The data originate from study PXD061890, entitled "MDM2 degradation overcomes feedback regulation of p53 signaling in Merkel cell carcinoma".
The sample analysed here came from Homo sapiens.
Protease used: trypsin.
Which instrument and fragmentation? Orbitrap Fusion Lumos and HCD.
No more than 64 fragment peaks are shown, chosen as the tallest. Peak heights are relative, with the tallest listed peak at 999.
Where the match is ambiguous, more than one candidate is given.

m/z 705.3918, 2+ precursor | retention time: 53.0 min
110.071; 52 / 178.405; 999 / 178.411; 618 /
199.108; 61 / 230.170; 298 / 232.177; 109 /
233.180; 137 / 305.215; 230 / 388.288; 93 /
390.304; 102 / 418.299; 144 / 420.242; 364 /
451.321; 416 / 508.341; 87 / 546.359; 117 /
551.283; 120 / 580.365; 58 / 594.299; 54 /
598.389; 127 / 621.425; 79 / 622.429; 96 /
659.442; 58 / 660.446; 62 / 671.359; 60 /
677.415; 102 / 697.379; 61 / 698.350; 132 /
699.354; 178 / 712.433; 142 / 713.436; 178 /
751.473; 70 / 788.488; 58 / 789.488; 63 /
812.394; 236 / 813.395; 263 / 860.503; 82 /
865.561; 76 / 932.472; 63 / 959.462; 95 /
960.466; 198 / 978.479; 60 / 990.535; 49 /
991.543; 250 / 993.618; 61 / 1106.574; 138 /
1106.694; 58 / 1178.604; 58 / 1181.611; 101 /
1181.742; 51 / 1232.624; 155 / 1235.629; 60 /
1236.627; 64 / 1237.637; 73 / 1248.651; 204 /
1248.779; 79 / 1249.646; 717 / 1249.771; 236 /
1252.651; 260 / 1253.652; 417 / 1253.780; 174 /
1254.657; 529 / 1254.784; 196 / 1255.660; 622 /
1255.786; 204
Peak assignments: imm H 110.071, intact tag 305.215, b1 420.242, y1 451.321, b2 551.283, b6 959.462, y6 990.535
Likeliest peptide: [TMTpro]-DMAEAHK[TMTpro]
Chance of being right: 0.85
Modified residues: a TMTpro tag on the N-terminus and a TMTpro tag on K7
Calculated monoisotopic mass: 1408.7630 Da
Share of listed intensity explained: 12%
Bond coverage: 3 of 6
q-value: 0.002
Species: Homo sapiens
Precursor neutral mass: 1408.769 Da